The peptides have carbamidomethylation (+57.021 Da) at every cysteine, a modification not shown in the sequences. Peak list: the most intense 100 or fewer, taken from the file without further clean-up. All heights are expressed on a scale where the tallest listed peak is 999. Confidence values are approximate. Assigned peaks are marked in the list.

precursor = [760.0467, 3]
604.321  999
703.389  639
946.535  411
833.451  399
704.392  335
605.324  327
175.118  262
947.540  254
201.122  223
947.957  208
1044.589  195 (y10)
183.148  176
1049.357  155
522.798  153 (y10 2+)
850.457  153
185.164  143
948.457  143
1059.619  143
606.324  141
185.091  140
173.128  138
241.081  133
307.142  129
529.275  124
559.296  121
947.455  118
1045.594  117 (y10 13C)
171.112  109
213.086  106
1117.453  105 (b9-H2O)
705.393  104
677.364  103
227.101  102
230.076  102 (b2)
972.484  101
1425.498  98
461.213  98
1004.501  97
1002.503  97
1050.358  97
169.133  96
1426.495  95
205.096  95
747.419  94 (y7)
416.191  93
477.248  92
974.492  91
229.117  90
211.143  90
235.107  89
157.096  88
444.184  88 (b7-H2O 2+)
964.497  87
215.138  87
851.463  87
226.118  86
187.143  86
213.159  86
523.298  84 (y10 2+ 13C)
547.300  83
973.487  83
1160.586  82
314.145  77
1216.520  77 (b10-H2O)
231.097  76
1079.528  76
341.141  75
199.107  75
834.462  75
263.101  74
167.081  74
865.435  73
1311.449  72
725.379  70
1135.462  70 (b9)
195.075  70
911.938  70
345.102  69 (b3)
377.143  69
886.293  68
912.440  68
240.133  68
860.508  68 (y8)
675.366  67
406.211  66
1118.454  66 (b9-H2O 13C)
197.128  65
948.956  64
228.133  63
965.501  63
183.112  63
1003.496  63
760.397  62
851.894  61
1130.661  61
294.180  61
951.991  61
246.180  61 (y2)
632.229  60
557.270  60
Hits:
  DNDFIYHETVPSLETLASVK (confidence 0.90)
Modifications: none
Matched intensity: 11%
Bond coverage: 7 of 19
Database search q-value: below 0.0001
From protein: Tyrosine-protein phosphatase non-receptor type 23 (PTPN23, A0A671VJB7)
Position in protein: 315-334
Observed mass: 2277.118 Da
Likely interfering peptide: YSDEHGNMDFDNFVGCLVR (3+, m/z 758.99): y1 175.118, y4 547.300, y5 604.321, b5 632.229, y6 703.389, y7 850.457, y8 964.497, b9 1049.357, y9 1079.528, b11 1311.449, b12 1425.498

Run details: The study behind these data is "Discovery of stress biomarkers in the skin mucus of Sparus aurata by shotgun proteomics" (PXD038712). Origin (species): Sparus aurata. Conditions of this sample: material: skin mucus; treatment: hypoxia. The sample was digested using trypsin. Note that the instrument was Q Exactive.